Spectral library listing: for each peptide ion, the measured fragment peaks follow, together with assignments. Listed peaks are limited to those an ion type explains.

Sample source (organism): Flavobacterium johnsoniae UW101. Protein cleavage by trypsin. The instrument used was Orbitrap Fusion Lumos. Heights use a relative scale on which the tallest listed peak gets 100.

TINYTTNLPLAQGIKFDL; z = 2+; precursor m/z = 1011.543
187.143/100 = a2
1101.622/85 = y10
329.181/62 = b3
522.290/52 = y4
250.117/45 = NY-CO internal
215.138/44 = b2
580.342/31 = PLAQGI internal
278.112/30 = NY internal
410.238/27 = PLAQ internal
692.394/23 = y6
467.259/22 = PLAQG internal
361.149/21 = NYT-H2O internal
803.428/20 = y7-NH3
891.487/20 = y8
282.180/15 = PLA internal
379.159/14 = NYT internal
228.133/14 = IN internal
391.195/12 = INY internal
1083.613/12 = y10-H2O
370.207/11 = LAQG internal
492.242/11 = b4
1214.704/11 = y11
1429.788/10 = y13
446.274/10 = GIKF internal
299.171/10 = QGI internal
430.227/10 = TTNL internal
211.143/10 = LP internal
299.206/9 = GIK internal
Match confidence: 0.99